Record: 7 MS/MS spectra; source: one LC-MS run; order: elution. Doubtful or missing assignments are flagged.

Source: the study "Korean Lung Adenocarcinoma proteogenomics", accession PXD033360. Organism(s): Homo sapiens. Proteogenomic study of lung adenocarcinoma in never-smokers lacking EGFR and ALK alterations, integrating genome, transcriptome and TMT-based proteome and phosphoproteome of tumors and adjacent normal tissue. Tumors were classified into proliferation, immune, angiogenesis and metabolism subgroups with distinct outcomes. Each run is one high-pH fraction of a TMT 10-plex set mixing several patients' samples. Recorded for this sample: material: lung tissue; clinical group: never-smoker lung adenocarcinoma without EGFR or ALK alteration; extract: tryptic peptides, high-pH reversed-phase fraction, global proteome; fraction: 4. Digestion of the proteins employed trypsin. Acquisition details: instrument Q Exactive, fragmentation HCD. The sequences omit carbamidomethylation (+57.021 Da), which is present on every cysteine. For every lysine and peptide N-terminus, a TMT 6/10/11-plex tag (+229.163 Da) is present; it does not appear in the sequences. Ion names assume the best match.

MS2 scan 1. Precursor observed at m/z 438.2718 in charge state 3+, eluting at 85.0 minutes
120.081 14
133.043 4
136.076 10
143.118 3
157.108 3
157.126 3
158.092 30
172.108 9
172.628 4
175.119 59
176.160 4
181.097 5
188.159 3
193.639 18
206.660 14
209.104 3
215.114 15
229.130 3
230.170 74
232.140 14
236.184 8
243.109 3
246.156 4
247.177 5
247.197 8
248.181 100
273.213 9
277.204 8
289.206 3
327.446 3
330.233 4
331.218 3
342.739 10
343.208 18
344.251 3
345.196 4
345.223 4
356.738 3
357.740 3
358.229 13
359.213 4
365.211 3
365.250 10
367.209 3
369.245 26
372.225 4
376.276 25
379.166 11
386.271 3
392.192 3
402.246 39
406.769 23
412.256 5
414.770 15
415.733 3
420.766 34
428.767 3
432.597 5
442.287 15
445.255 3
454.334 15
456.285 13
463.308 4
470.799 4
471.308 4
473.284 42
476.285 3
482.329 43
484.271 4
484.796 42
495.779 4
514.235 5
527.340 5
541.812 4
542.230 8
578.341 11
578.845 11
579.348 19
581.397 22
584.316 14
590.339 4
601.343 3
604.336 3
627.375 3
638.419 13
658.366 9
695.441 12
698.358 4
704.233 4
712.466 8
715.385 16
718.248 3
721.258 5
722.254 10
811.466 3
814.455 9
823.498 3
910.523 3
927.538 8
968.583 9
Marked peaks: 175.12 y1 +R | 343.21 y3 +AP | 172.11 y3^2+ | 386.27 b1 +R | 193.64 b1^2+ | 712.47 b4 +RAV | 356.74 b4^2+ | 456.29 b6^2+ +AQ | 968.58 b7 +G | 484.80 b7^2+ | 157.11 y1-H2O | 158.09 y1-NH3 | 695.44 b4-NH3 | 476.29 b7-NH3^2+ | 230.17 cleaved tag
Peptide matches:
#1 RRAVAQGAPR isolated at M+2, probability 0.30
#2 PSRLERVAR, probability 0.10
More than one sequence is compatible with the scan.
Measured neutral mass: 1311.794 Da (M+2 peak)

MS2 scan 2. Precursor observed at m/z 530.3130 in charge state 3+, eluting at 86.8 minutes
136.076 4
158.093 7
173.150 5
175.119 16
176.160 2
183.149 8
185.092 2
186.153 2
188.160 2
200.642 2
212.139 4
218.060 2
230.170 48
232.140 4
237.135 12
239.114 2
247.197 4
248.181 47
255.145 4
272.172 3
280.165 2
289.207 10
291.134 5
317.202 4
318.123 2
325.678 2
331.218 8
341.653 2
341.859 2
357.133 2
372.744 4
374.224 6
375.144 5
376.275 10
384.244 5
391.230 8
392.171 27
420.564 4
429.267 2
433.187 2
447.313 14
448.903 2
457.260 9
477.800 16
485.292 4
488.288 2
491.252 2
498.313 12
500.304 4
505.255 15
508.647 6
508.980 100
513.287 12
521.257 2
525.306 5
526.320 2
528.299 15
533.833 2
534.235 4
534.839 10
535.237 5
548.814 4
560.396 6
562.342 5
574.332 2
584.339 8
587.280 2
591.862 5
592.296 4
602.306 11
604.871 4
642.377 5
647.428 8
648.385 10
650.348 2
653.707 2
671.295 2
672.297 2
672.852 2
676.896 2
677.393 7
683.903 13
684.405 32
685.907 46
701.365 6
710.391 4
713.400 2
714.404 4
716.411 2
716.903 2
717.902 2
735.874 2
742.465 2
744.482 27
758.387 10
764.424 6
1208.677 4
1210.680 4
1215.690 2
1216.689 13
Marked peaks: 376.28 y1 +K | 447.31 y2 +A | 560.40 y3 +L | 647.43 y4 +S | 744.48 y5 +P | 372.74 y5^2+ | 534.84 y8^2+ +APR | 317.20 b1 +S | 374.22 b2 +G | 521.26 b3 +M(ox) | 592.30 b4 +A | 457.26 b3-CH4SO | 528.30 b4-CH4SO | 289.21 a1 | 508.98 prec-CH4SO^3+ | 230.17 cleaved tag
Peptide matches:
#1 SGM(ox)APRPSLAK, probability 0.90
Organism: Homo sapiens
Measured neutral mass: 1587.917 Da
Order taken from the database: P5-R6

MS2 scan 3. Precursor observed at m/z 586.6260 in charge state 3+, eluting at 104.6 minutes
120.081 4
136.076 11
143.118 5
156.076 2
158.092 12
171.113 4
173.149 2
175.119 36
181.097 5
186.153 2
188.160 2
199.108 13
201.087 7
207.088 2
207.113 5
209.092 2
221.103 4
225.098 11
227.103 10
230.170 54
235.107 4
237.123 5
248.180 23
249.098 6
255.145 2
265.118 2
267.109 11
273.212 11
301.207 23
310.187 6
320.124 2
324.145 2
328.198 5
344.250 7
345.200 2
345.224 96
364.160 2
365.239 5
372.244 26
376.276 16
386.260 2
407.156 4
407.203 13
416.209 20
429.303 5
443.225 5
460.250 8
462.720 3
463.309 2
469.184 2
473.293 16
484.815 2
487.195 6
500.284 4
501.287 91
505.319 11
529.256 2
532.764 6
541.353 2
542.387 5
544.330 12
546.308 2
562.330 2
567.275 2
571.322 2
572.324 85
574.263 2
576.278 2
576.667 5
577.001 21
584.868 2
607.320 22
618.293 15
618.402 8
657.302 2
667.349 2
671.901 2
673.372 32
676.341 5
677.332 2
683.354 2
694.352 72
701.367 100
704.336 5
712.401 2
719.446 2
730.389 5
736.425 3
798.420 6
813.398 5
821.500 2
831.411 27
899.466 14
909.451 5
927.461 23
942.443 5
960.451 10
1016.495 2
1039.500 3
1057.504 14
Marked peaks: 175.12 y1 +R | 345.22 y3 +GL | 460.25 y4 +D | 607.32 y5 +F | 694.35 y6 +S | 831.41 y7 +H | 416.21 y7^2+ | 960.45 y8 +E | 1057.50 y9 +P | 529.26 y9^2+ | 301.21 b1 +A | 372.24 b2 +A | 501.29 b3 +E | 572.32 b4 +A | 701.37 b5 +E | 798.42 b6 +P | 927.46 b7 +E | 532.76 b8^2+ +H | 576.28 b9^2+ +S | 158.09 y1-NH3 | 328.20 y3-NH3 | 443.23 y4-NH3 | 676.34 y6-H2O | 677.33 y6-NH3 | 813.40 y7-H2O | 407.20 y7-H2O^2+ | 942.44 y8-H2O | 1039.50 y9-H2O | 683.35 b5-H2O | 909.45 b7-H2O | 567.28 b9-H2O^2+ | 273.21 a1 | 344.25 a2 | 473.29 a3 | 544.33 a4 | 673.37 a5 | 899.47 a7 | 143.12 internal GL-CO | 171.11 internal GL | 199.11 internal EP-CO | 201.09 internal AE | 207.09 internal HS-H2O | 207.11 internal SF-CO | 209.09 internal EP-H2O | 225.10 internal HS | 227.10 internal EP | 235.11 internal SF | 249.10 internal EH-H2O | 267.11 internal EH | 320.12 internal FDG | 364.16 internal PEH | 407.16 internal SFDG | 487.20 internal HSFD | 120.08 imm(F) | 230.17 cleaved tag
Peptide matches:
#1 AAEAEPEHSFDGLR, probability 0.99
Organism: Homo sapiens
Measured neutral mass: 1756.856 Da
Order taken from the database: G12-L13

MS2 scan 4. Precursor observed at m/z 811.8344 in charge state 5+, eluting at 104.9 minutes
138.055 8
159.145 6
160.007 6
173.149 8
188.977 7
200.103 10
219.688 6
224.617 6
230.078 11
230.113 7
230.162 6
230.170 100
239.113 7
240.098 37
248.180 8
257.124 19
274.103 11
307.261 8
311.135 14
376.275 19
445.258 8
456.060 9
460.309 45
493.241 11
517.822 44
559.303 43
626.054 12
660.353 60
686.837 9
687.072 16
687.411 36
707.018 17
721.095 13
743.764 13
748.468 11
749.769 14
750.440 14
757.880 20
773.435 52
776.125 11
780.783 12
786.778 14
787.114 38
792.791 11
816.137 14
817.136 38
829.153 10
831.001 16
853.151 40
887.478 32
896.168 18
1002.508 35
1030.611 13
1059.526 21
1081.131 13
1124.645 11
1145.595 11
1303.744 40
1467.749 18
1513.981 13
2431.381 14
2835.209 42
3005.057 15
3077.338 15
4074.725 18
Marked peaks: 376.28 y1 +K | 460.31 y3^2+ +WK | 517.82 y4^2+ +D | 1303.74 y7 +PGD | 831.00 y8^2+ +K | 445.26 b2 +NT | 559.30 b3 +N | 660.35 b4 +T | 773.44 b5 +I | 887.48 b6 +N | 1002.51 b7 +N(deam) | 1059.53 b8 +G | 1030.61 y12-NH3^2+ | 274.10 internal N(deam)GT | 230.17 cleaved tag
Peptide matches:
#1 NTNTINN(deam)GTQQQAQSM(ox)TTTIKPGDDWKK isolated at M+1, probability 0.90
Organism: Homo sapiens
Measured neutral mass: 4054.136 Da (M+1 peak)
Order taken from the database: N1-T2, T9-I20, P22-D24, W26-K27

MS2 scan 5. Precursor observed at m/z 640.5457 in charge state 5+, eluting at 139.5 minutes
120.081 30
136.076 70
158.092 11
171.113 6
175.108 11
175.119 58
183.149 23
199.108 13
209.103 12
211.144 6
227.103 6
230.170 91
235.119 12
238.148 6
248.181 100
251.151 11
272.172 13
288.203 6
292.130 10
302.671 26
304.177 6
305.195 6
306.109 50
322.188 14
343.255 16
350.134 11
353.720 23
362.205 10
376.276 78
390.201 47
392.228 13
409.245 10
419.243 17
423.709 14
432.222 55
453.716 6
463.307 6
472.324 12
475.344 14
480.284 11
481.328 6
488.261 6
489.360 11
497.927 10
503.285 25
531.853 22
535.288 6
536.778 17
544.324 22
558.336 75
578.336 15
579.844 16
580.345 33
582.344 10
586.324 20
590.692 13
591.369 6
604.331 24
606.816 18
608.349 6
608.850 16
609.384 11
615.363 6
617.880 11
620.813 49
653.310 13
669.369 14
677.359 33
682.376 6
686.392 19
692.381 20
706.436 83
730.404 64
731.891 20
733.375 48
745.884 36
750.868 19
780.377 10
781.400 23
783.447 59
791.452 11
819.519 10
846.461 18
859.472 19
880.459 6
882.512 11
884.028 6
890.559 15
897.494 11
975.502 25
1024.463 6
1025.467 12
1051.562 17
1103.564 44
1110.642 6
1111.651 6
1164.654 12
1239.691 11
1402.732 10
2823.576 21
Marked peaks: 175.12 y1 +R | 288.20 y2 +L | 558.34 y5 +AQA | 686.39 y6 +Q | 783.45 y7 +P | 392.23 y7^2+ | 897.49 y8 +N | 390.20 b1 +C | 503.29 b2 +I | 604.33 b3 +T | 733.38 b4 +E | 846.46 b5 +L | 975.50 b6 +E | 1103.56 b7 +Q | 620.81 b8^2+ +H | 677.36 b9^2+ +L | 745.88 b10^2+ +H | 781.40 b11^2+ +A | 158.09 y1-NH3 | 669.37 y6-NH3 | 880.46 y8-NH3 | 1051.56 y10-CH4SO | 1164.65 y11-CH4SO | 586.32 b3-H2O | 362.21 a1 | 322.19 internal LHA | 409.25 internal IPPT | 419.24 internal HAIP | 480.28 internal PPTLA | 230.17 cleaved tag
Peptide matches:
#1 CITELEQHLHAIPPTLAM(ox)NPQAQALR isolated at M+1, probability 0.75
#2 CITELEQHLHAIP(ox)PTLAMNPQAQALR isolated at M+1, probability 0.05
#3 CITELEQHLHAIPP(ox)TLAMNPQAQALR isolated at M+1, probability 0.05
The peaks do not settle the modification site.
Organism: Homo sapiens
Measured neutral mass: 3197.692 Da (M+1 peak)

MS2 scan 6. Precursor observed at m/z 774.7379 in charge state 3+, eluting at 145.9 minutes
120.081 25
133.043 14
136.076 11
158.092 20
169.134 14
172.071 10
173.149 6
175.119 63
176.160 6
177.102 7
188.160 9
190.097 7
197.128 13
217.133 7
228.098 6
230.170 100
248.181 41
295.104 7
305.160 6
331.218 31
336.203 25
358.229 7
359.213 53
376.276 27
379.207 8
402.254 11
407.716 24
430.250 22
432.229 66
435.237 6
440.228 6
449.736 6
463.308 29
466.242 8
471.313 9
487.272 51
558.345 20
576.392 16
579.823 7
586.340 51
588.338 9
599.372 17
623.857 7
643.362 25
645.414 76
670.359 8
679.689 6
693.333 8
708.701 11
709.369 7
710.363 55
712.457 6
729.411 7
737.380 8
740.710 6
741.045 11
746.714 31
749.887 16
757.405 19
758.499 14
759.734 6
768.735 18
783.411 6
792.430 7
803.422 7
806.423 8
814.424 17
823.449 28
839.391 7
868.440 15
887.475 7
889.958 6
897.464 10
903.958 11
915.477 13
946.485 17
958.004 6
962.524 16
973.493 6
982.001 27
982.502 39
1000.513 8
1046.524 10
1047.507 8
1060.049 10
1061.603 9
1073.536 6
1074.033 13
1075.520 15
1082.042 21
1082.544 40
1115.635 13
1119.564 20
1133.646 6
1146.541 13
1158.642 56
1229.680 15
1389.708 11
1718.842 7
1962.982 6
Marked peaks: 175.12 y1 +R | 379.21 y3 +GF | 466.24 y4 +S | 710.36 y6 +PF | 823.45 y7 +L | 588.34 y10^2+ +PVR | 623.86 y11^2+ +A | 868.44 y16^2+ | 946.49 y18^2+ +GV | 1962.98 y19 +A | 982.00 y19^2+ | 359.21 b1 +E | 430.25 b2 +A | 487.27 b3 +G | 586.34 b4 +V | 643.36 b5 +G | 757.41 b6 +N | 814.42 b7 +G | 915.48 b8 +T | 1146.54 b10 +CA | 749.89 b13^2+ +PVR | 806.42 b14^2+ +L | 1000.51 b18^2+ | 158.09 y1-NH3 | 305.16 y2-NH3 | 693.33 y6-NH3 | 962.52 y8-NH3 | 1158.64 y10-NH3 | 579.82 y10-NH3^2+ | 1229.68 y11-NH3 | 1389.71 y12-NH3 | 1718.84 y16-NH3 | 973.49 y19-NH3^2+ | 897.46 b8-H2O | 331.22 a1 | 402.25 a2 | 558.35 a4 | 729.41 a6 | 887.48 a8 | 768.74 prec-NH3^3+ | 169.13 internal PV-CO | 172.07 internal GN | 197.13 internal PV | 120.08 imm(F) | 133.04 imm(C(cam)) | 230.17 cleaved tag | 982.50 y19^2+ isotope
Peptide matches:
#1 EAGVGNGTCAPVRLPFSGFR isolated at M+1, probability 0.99
Organism: Homo sapiens
Measured neutral mass: 2321.192 Da (M+1 peak)
Order taken from the database: P11-R13, P15-F16

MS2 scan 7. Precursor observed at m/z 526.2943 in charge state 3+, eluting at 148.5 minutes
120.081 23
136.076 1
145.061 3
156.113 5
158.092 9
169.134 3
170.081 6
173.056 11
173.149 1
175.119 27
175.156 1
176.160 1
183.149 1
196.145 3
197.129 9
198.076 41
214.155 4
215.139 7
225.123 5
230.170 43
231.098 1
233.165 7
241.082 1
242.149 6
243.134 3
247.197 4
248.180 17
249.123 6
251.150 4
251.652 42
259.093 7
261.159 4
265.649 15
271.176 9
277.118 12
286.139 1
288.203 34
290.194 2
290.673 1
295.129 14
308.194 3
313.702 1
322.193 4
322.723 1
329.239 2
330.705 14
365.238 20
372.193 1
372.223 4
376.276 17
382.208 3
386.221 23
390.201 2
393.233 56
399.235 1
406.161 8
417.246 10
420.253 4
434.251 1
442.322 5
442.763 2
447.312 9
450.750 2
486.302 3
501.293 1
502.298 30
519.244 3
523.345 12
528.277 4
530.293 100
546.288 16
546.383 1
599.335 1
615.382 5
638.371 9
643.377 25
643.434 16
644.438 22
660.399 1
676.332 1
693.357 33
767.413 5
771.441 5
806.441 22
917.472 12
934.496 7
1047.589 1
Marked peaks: 175.12 y1 +R | 288.20 y2 +L | 417.25 y3 +E | 546.29 y4 +E | 693.36 y5 +F | 806.44 y6 +L | 934.50 y7 +Q | 1047.59 y8 +L | 393.23 b1 +Y | 530.29 b2 +H | 265.65 b2^2+ | 643.38 b3 +L | 322.19 b3^2+ | 771.44 b4 +Q | 386.22 b4^2+ | 442.76 b5^2+ +L | 158.09 y1-NH3 | 271.18 y2-NH3 | 399.24 y3-H2O | 528.28 y4-H2O | 676.33 y5-NH3 | 917.47 y7-NH3 | 434.25 b5-NH3^2+ | 365.24 a1 | 502.30 a2 | 615.38 a3 | 214.16 internal LQ-CO | 215.14 internal EL-CO | 225.12 internal EL-H2O | 231.10 internal EE-CO | 233.17 internal LF-CO | 241.08 internal EE-H2O | 242.15 internal LQ | 243.13 internal EL | 249.12 internal FE-CO | 251.15 internal HL | 259.09 internal EE | 261.16 internal LF | 277.12 internal FE | 372.19 internal LFE-H2O | 390.20 internal LFE | 406.16 internal FEE | 519.24 internal LFEE | 120.08 imm(F) | 136.08 imm(Y) | 230.17 cleaved tag
Peptide matches:
#1 YHLQLFEELR, probability 0.99
Organism: Homo sapiens
Measured neutral mass: 1575.861 Da
Order taken from the database: none